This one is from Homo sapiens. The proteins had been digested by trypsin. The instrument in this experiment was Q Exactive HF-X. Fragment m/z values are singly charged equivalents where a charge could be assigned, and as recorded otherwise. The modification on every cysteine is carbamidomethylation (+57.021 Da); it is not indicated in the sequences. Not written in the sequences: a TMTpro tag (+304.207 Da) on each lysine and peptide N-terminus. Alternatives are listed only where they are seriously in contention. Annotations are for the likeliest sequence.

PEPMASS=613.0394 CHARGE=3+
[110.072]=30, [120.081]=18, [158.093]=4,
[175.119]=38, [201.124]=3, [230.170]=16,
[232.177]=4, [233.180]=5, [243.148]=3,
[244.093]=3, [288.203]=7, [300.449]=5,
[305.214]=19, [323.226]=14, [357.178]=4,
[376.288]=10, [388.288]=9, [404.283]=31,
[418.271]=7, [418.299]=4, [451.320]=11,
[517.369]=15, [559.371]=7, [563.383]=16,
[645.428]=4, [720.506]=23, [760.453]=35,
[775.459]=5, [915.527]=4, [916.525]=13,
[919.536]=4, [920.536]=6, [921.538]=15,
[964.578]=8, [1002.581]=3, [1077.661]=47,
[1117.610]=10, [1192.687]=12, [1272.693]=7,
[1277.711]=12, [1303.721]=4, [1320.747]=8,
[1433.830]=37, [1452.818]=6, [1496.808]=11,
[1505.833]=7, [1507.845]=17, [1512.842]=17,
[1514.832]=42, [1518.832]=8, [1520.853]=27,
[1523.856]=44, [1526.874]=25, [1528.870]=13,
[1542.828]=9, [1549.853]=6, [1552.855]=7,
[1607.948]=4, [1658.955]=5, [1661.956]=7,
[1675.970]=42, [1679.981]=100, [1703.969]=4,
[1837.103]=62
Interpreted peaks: y1-NH3 = 158.093, y1 = 175.119, y2 = 288.203, tag ion = 305.214, LQD internal = 357.178, a1 = 376.288, b1 = 404.283, y4^2+ = 418.271, b2 = 517.369, b3 = 645.428, y3 = 720.506, b4 = 760.453, b8^2+ = 775.459, y5 = 964.578, b6 = 1002.581, y6 = 1077.661, b7 = 1117.610, y7 = 1192.687, y8-NH3 = 1303.721, y8 = 1320.747, y9 = 1433.830, precursor = 1837.103
Candidate sequences: {"VLQDLEDKIR": "secure, 99%"}
Modified residues: only the fixed ones
Calculated monoisotopic mass: 1836.0966 Da
Precursor mass error: -0.1 ppm
Share of listed intensity explained: 39%
From protein: Pleckstrin homology domain-containing family A member 7 (PLEKHA7, Q6IQ23)
Protein positions: 704-713